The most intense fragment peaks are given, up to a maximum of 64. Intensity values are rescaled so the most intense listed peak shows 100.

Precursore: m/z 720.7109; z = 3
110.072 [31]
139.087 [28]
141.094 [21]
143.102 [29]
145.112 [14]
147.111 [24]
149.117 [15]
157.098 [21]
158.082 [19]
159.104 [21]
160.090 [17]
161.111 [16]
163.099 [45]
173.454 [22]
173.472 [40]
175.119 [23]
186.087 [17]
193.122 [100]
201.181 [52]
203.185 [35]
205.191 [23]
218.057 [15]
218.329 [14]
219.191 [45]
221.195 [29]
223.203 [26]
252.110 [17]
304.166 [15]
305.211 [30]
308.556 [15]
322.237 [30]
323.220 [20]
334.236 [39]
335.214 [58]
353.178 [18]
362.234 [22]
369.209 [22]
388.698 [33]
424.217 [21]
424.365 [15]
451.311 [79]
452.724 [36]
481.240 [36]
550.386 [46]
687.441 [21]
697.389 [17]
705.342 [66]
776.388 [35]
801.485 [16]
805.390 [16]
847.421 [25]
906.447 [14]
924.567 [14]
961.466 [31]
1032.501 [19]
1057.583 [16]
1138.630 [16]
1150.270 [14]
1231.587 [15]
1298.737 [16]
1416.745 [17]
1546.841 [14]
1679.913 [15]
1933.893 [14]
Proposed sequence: [iTRAQ8plex]-GGGGGDAAGGAAGAQNHVK[iTRAQ8plex]
Assignment confidence: 99%
Other contenders: n/a
Modifications: an iTRAQ 8-plex tag on the N-terminus and an iTRAQ 8-plex tag on K19; Elemental formula: C75[13C]14H146N30[15N]2O30; Theoretical neutral mass: 2159.1293 Da; Intensity explained: 29%; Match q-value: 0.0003
Peak identities: {"451.311": "y_1", "550.386": "y_2", "687.441": "y_3", "801.485": "y_4", "362.234": "b_1", "705.342": "b_6", "776.388": "b_7", "847.421": "b_8", "961.466": "b_10", "1032.501": "b_11", "1231.587": "b_14", "334.236": "a_1", "186.087": "AGG internal", "110.072": "imm H", "305.211": "intact tag"}

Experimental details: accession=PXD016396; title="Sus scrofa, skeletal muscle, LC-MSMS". Source organism: Sus scrofa domesticus. Experimental condition: run type: fraction series; strain: Duroc x Landrace x Large White crossbred; material: longissimus dorsi skeletal muscle; multiplexed diets: control (1.31% lysine), lysine deficiency (0.83% lysine), lysine rescue, pooled reference; fraction: 8. For digestion, trypsin was used. The spectra come from Orbitrap Fusion, and fragmentation was by HCD.